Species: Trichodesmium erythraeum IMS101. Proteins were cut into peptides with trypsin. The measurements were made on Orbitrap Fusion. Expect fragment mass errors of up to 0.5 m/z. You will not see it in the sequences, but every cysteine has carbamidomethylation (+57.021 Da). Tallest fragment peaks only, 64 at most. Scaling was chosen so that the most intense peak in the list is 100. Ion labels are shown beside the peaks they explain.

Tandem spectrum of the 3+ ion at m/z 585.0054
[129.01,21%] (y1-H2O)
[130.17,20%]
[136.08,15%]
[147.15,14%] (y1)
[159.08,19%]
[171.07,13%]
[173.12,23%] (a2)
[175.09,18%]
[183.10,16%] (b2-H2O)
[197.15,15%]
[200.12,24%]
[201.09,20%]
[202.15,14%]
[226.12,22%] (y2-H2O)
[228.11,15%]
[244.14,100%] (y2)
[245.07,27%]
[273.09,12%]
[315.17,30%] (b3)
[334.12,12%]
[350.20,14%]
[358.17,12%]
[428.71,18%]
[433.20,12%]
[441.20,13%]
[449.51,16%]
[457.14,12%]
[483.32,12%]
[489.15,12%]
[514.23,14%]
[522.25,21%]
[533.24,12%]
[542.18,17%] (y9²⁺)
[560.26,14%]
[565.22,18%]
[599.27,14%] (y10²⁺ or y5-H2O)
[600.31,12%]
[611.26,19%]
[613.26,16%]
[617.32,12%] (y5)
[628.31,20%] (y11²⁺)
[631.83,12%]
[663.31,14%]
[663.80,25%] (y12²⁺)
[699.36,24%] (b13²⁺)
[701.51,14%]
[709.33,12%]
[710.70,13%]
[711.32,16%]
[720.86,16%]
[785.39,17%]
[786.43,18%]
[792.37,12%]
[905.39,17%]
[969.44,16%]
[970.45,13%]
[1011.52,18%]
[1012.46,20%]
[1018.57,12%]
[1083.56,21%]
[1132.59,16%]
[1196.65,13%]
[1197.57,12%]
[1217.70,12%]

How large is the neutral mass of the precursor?
Multiplying (m/z − 1.00728) by 3 gives a neutral mass of 1751.994 Da.

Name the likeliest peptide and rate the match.
LSNLAGDRPVIM(+15.99)LIPK (99%)

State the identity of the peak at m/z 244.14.
The signal at m/z 244.14 corresponds to y2, namely the last 2 residues (PK), charge 1+.

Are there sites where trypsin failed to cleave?
Missed cleavages: none.

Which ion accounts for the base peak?
m/z: 244.14 | Ion: y2 | Description: the last 2 residues (PK), charge 1+

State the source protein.
DUF1995 domain-containing protein (Tery_2247, Q112U8), residues 122 to 137.